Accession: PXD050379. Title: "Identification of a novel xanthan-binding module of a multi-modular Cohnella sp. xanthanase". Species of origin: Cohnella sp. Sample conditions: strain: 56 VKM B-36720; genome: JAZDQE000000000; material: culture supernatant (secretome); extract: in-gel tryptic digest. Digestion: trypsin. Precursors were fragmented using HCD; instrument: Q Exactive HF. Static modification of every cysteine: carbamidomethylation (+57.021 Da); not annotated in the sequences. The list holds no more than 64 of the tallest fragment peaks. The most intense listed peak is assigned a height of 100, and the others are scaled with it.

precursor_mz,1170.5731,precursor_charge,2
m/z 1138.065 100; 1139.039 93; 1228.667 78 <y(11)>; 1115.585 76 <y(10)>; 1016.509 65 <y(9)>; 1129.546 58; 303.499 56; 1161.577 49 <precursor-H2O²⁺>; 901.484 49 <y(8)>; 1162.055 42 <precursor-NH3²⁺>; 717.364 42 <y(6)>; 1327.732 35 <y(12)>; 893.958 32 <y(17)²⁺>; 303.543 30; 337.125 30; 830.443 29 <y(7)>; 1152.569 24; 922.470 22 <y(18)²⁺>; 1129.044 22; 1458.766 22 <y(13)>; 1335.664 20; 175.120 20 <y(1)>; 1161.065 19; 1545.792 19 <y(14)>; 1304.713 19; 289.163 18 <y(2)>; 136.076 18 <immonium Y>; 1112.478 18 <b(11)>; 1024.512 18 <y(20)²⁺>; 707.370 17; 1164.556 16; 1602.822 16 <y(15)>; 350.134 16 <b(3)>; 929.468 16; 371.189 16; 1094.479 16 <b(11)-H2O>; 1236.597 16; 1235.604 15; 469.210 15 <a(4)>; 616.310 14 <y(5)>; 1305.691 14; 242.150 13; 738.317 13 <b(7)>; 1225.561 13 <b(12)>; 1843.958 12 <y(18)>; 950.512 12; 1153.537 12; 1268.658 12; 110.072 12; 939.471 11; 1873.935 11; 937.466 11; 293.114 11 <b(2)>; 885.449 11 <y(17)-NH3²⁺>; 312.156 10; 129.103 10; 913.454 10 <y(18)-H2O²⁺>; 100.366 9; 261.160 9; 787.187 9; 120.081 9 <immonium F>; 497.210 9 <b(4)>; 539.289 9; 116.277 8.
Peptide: YEGFGPSGSMVIVDALTNNVNR, probability 0.99
Error: +4.3 ppm | Backbone bonds with an ion: 17 of 21 | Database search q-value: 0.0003